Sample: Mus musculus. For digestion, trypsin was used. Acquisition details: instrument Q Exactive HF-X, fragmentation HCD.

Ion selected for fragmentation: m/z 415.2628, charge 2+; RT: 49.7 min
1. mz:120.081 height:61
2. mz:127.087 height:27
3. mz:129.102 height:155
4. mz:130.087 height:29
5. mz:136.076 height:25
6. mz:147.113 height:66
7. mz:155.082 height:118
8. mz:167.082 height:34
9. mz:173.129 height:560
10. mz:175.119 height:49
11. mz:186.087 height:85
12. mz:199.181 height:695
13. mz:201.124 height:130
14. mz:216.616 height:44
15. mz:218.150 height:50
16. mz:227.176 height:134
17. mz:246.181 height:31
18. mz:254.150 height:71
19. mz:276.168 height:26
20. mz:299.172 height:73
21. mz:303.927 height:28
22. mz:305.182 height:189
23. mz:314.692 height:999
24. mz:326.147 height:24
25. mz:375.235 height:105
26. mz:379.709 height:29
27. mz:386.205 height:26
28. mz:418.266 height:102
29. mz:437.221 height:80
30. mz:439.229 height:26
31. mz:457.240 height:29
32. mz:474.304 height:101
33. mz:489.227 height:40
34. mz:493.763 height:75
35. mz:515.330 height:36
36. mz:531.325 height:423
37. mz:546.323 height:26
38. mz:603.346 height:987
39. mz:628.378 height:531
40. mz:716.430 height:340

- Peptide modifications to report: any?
  No, there is none to report.

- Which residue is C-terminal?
  Lysine [K].

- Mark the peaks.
  - 129.102: y1-H2O
- 130.087: y1-NH3
- 147.113: y1
- 186.087: internal GQ
- 199.181: a2
- 201.124: y2-NH3
- 218.150: y2
- 227.176: b2
- 299.172: internal LGQ
- 305.182: y3
- 386.205: internal GQIS
- 418.266: y4
- 546.323: y5
- 603.346: y6
- 716.430: y7

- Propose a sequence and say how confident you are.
  LLGQISAK, probability 99%

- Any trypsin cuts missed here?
  No, none.

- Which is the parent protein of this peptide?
  VIP peptides (Vip, P32648), residues 93 to 100.

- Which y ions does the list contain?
  y1, y2, y3, y4, y5, y6 and y7.

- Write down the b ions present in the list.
  b2.